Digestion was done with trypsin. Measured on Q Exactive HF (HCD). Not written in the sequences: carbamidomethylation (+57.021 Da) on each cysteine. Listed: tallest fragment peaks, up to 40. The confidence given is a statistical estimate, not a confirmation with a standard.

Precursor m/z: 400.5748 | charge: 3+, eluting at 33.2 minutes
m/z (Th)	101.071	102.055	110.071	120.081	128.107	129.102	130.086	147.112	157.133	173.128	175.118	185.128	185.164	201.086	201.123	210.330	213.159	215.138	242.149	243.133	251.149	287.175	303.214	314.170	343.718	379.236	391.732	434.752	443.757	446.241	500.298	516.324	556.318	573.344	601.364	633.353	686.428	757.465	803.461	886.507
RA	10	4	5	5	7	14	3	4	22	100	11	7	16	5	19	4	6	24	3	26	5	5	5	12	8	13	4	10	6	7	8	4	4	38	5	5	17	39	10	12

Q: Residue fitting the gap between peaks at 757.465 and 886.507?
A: They sit 129.042 apart, and that matches glutamate (E) (residue mass 129.043).

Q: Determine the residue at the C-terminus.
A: Arginine, i.e. R.

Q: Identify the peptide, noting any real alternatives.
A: TVLEALGNVKR, firm

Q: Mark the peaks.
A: immonium E 102.055, AL-CO internal 157.133, a2 173.128, y1 175.118, AL internal 185.128, VL-CO internal 185.164, EA internal 201.086, b2 201.123, VL internal 213.159, LE-CO internal 215.138, ALG internal 242.149, LE internal 243.133, y5^2 287.175, y2 303.214, LEA internal 314.170, y6^2 343.718, y7^2 379.236, y8-H2O^2 434.752, y8^2 443.757, y9^2 500.298, y4 516.324, y5-NH3 556.318, y5 573.344, y6 686.428, y7 757.465, y8 886.507

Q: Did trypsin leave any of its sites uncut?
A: Count: 1. Location: after K10.

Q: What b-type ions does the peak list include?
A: b2.

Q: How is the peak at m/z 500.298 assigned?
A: m/z 500.298 = y9^2; the last 9 residues (LEALGNVKR), charge 2+.